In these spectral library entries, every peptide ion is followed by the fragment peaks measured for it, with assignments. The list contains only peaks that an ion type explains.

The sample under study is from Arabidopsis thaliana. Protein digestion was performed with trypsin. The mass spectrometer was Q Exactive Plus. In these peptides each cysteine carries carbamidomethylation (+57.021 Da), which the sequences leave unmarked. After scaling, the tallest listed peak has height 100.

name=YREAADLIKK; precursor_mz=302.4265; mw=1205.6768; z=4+
102.055 9 <imm E>
112.088 3 <imm R-NH3>
129.103 55 <y1-H2O>
130.087 13 <y1-NH3>
136.076 100 <imm Y>
147.113 17 <y1>
251.192 5 <y4++>
257.197 7 <y2-H2O>
258.182 5 <y2-NH3>
275.208 19 <y2>
308.703 2 <y5++>
320.172 9 <b2>
388.292 16 <y3>
421.218 2 <a3>
428.225 7 <REAA internal>
432.186 2 <b3-NH3>
449.216 6 <b3>
501.369 10 <y4>
520.244 2 <b4>
591.288 2 <b5>
616.408 11 <y5>
706.314 5 <b6>
ID confidence: 0.99